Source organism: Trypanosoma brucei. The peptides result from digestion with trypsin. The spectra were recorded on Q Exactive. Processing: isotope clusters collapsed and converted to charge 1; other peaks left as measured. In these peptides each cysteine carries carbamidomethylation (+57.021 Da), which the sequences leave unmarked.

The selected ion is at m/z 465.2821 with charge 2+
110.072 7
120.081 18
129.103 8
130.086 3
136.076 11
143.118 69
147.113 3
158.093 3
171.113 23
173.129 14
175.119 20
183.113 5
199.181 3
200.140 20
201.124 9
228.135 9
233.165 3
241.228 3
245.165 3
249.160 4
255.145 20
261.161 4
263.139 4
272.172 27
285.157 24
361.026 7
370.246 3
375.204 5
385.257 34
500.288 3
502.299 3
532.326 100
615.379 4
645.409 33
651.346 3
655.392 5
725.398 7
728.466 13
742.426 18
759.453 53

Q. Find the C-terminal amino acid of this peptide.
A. It is arginine (R).

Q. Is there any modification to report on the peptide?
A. No, none.

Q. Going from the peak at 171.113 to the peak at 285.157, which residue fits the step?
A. For a gap of 114.044, the match is asparagine (N), with residue mass 114.043.

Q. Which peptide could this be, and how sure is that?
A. {"GLNLFLPR": "99%"}

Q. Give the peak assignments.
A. y1 at 175.119, y2 at 272.172, y3 at 385.257, y4 at 532.326, y5 at 645.409, y6 at 759.453, b2 at 171.113, b3 at 285.157, y1-NH3 at 158.093, y2-NH3 at 255.145, y6-NH3 at 742.426, a2 at 143.118, int. LN-CO at 200.140, int. LN at 228.135, int. LF-CO at 233.165, int. LF at 261.161, int. NLF at 375.204, immonium F at 120.081

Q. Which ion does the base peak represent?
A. The peak at m/z 532.326 comes from y4, that is, the last 4 residues (FLPR), charge 1+.

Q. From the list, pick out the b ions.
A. b2 and b3.

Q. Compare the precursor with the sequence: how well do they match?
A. theoretical_mz=465.2820; error=+0.2 ppm.